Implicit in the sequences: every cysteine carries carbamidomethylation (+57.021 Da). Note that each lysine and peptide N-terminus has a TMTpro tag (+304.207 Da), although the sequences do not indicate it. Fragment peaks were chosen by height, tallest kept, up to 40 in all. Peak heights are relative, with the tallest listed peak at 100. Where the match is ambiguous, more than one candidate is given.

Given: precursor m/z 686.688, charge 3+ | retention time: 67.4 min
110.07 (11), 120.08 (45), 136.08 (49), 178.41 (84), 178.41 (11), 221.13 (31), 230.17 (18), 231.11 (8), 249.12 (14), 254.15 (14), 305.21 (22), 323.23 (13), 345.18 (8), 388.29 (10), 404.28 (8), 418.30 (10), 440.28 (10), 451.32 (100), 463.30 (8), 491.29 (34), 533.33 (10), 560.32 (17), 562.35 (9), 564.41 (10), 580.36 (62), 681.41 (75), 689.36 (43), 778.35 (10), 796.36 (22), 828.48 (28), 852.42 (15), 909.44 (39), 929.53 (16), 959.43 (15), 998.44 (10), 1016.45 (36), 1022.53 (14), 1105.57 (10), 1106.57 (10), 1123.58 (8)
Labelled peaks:
y1 451.32
y3 681.41
y2 580.36
Y immonium 136.08
F immonium 120.08
b5 1016.45
internal TF-CO 221.13
y4 828.48
cleaved tag 305.21
b3 796.36
y5 929.53
b4 959.43
internal TF 249.12
b5-H2O 998.44
b3-H2O 778.35
y2-H2O 562.35
internal TF-H2O 231.11
Candidate: W(ox)CEYGLTFTEK
ID confidence: less likely
Lower-ranked matches: nothing close

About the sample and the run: Sample species: Homo sapiens. The proteins had been digested by trypsin. Which instrument and fragmentation? Orbitrap Fusion Lumos and HCD.